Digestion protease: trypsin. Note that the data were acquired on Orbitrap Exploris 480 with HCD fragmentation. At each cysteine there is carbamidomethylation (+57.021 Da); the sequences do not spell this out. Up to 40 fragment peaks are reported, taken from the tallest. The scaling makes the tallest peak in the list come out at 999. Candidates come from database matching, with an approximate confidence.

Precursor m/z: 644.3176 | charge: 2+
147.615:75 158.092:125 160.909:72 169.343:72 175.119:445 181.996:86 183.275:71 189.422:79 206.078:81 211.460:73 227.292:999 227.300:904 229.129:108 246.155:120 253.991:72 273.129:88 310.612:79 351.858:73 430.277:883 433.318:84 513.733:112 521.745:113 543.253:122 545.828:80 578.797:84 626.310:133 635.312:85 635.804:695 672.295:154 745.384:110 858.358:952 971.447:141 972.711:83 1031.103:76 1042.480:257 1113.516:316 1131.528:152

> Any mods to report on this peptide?
Negative.

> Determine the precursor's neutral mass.
Subtract 1.00728 from the m/z and multiply the result by 2: 1286.621 Da.

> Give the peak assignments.
175.119: y1 +R; 246.155: y2 +A; 430.277: y4 +IA; 745.384: y7 +EAD; 1131.528: y10 +EQE; 543.253: b4; 672.295: b5 +E; 858.358: b7 +AD; 971.447: b8 +I; 1042.480: b9 +A; 521.745: b9^2+; 1113.516: b10 +A; 158.092: y1-NH3; 229.129: y2-NH3; 635.312: precursor-H2O^2+; 635.804: precursor-NH3^2+

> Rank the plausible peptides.
1. REQEEADIAAR - very strong, 99%

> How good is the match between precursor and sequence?
That is an error of -0.7 ppm, since the calculated m/z is 644.3180.

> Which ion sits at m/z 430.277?
Peak at m/z 430.277, assigned y4: the last 4 residues (IAAR), charge 1+.

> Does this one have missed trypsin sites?
Yes, 1; the enzyme did not cut after R1.

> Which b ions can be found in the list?
b4, b5, b7, b8, b9 and b10.